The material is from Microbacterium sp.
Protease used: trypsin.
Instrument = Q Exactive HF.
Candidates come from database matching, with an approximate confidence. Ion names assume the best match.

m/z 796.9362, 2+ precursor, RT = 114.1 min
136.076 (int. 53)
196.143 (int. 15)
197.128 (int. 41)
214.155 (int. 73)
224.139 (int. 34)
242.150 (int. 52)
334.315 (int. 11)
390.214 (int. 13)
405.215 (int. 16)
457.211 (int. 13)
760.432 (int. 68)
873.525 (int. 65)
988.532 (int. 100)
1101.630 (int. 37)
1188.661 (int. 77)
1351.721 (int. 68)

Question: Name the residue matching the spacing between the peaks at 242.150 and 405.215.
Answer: Gap 163.065: tyrosine (Y), residue mass 163.063.

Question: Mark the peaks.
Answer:
390.214  y4
760.432  y8
873.525  y9 +L
988.532  y10 +D
1101.630  y11 +L
1188.661  y12 +S
1351.721  y13 +Y
242.150  b2 +QL
405.215  b3 +Y
224.139  b2-H2O
214.155  a2
136.076  Imm-Y

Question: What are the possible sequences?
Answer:
#1 QLYSLDLGSLIAGSR, secure, 99%

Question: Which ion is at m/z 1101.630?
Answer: The m/z 1101.630 peak is y11, meaning the last 11 residues (LDLGSLIAGSR), charge 1+.

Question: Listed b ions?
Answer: b2 and b3.